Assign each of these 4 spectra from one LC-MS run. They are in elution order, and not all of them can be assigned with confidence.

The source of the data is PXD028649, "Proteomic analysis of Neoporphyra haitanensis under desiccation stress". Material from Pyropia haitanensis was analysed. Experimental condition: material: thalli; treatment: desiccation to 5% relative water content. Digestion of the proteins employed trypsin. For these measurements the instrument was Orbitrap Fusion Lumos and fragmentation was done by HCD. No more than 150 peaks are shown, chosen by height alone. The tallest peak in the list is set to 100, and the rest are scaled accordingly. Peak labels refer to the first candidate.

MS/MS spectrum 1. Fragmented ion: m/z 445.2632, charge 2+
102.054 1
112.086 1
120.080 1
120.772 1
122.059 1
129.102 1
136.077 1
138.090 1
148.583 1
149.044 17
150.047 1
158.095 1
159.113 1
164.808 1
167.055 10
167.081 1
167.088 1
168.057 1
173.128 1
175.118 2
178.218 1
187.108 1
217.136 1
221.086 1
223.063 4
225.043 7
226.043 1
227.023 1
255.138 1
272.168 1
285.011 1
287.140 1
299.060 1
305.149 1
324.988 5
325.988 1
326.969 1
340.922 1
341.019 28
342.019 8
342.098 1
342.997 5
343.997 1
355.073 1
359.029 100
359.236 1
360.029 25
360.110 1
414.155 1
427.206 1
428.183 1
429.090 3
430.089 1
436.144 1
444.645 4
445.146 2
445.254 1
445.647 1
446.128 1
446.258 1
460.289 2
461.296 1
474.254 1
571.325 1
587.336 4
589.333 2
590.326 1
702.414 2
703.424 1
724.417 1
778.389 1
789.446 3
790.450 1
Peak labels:
mz,ion
789.446,y7
589.333,y5
702.414,y6
175.118,y1
460.289,y4
790.450,y7 13C
159.113,a2
461.296,y4 13C
187.108,b2
359.236,y3
571.325,y5-H2O
102.054,imm. E
158.095,y1-NH3
112.086,imm. R-NH3
Assignment: VSLETIAR as its M+1 isotope
P(correct): 0.90
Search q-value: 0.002
Observed mass: 888.512 Da (M+1 peak)

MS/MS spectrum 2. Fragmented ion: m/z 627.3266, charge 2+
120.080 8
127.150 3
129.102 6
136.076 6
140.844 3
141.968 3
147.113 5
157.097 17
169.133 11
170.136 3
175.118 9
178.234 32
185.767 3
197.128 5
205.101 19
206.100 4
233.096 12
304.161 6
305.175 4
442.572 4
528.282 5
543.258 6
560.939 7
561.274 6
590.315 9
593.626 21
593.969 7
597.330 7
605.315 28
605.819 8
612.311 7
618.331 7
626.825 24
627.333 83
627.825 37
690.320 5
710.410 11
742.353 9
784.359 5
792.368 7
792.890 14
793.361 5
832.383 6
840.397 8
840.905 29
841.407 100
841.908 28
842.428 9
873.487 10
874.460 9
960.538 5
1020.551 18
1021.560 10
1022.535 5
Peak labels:
mz,ion
627.333,parent++ 13C
626.825,parent++
205.101,a2
1020.551,y8
233.096,b2
710.410,y6
1021.560,y8 13C
873.487,y7
120.080,imm. F
597.330,y5
136.076,imm. Y
129.102,y1-H2O
793.361,b6
147.113,y1
Assignment: TMFYLHELAK as its M+1 isotope
P(correct): 0.99
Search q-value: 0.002
From protein: Uncharacterized protein (I4F81_005154, A0ACC3BY12)
Observed mass: 1252.639 Da (M+1 peak)

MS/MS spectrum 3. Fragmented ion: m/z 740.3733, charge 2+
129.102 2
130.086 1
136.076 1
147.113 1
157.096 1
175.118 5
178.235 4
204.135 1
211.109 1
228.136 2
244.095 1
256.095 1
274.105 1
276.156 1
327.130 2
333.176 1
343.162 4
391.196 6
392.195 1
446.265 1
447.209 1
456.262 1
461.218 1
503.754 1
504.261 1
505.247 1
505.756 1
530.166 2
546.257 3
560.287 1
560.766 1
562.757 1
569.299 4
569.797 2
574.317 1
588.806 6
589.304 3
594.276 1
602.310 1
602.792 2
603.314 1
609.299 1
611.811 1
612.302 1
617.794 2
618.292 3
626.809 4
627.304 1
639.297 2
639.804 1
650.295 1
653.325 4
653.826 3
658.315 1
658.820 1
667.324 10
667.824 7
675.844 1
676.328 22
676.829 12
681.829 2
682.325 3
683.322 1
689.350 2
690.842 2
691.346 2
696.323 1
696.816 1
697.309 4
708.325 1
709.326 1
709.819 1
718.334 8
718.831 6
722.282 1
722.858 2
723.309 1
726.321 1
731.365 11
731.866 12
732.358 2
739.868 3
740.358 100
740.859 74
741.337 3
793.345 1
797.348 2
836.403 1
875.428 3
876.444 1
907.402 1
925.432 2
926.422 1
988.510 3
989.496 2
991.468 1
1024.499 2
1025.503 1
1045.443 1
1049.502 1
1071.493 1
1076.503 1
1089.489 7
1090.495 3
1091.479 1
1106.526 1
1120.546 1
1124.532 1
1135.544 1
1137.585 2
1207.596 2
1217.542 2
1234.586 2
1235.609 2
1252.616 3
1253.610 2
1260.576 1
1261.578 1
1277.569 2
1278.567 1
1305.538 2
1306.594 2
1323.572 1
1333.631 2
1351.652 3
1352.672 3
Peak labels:
mz,ion
731.866,parent-NH3++
731.365,parent-H2O++
569.299,y10++
626.809,y11++
343.162,b3
1252.616,y11
682.325,y12-NH3++
618.292,y11-NH3++
1235.609,y11-NH3
925.432,y8
1024.499,y9
691.346,y12++ 13C
690.842,y12++
228.136,b2
569.797,y10++ 13C
1234.586,y11-H2O
681.829,y12-H2O++
617.794,y11-H2O++
1137.585,y10
1333.631,b12
129.102,y1-H2O
1253.610,y11 13C
1025.503,y9 13C
503.754,y9-H2O++
130.086,y1-NH3
793.345,b7
147.113,y1
1120.546,y10-NH3
560.287,y10-H2O++
446.265,y4
504.261,y9-H2O++ 13C
211.109,b2-NH3
276.156,y2
Assignment: VQDIVAEQLGIEK plus a calcium ion in place of two protons (+37.947 Da), site not determined
P(correct): 0.90
Observed mass: 1478.732 Da

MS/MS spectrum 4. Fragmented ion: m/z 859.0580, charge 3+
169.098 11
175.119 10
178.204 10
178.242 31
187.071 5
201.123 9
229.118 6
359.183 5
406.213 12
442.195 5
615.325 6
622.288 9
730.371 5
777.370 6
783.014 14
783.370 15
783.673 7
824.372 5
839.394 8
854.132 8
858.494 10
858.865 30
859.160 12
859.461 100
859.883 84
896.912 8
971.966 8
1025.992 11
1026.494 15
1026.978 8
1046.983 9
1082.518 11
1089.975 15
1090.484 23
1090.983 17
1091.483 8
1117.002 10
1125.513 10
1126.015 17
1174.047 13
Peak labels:
mz,ion
1090.484,y21++ 13C
1126.015,y22++ 13C
1090.983,y21++ 13C2
1089.975,y21++
1174.047,y23++
406.213,y4
1117.002,y22-NH3++
1125.513,y22++
622.288,y6
201.123,a2
1091.483,y21++ 13C3
229.118,b2
Assignment: IDPASGEIAGVFVSEQLSDTDMGAK, carrying a calcium ion in place of two protons (+37.947 Da) at an undetermined site
P(correct): 0.40
Other candidates: something else, 0.60
Observed mass: 2574.152 Da